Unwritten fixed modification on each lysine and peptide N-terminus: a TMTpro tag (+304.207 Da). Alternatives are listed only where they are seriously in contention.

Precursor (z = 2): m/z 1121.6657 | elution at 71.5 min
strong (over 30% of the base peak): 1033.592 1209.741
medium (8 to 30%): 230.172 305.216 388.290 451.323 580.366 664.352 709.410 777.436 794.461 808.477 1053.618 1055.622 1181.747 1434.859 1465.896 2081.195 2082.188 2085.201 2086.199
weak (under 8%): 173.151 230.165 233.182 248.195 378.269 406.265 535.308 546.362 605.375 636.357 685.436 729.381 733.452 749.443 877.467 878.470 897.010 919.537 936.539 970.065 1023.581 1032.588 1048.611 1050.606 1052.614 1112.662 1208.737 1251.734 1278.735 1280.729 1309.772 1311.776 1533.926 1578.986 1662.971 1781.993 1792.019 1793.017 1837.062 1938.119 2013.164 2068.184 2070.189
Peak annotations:
451.323 → y1
580.366 → y2
709.410 → y3
808.477 → y4
936.539 → y5
1033.592 → y6
1465.896 → y7
733.452 → y7(2+)
1578.986 → y8
1837.062 → y10
406.265 → b1
535.308 → b2
664.352 → b3
777.436 → b4
1209.741 → b5
605.375 → b5(2+)
1434.859 → b7
1533.926 → b8
1662.971 → b9
1792.019 → b10
378.269 → a1
636.357 → a3
749.443 → a4
1181.747 → a5
1112.662 → prec-18(2+)
305.216 → whole tag
1793.017 → b10 M+1
Best hit: TEELKPQVEEK
Certainty: almost certain
Modified residues: only the fixed ones
Monoisotopic mass: 2241.3038 Da
Mass error: +5.8 ppm
Intensity explained: 62%
Backbone bonds with an ion: 10 of 10
Order not fixed by the main ion series: none

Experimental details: Source organism: Mus musculus. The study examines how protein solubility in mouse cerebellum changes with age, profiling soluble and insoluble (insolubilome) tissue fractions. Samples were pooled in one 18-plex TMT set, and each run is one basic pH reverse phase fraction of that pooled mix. Conditions of this sample: run type: fraction series; material: cerebellum; fraction: 64. The proteins underwent trypsin digestion. Setup: Orbitrap Exploris 480, HCD.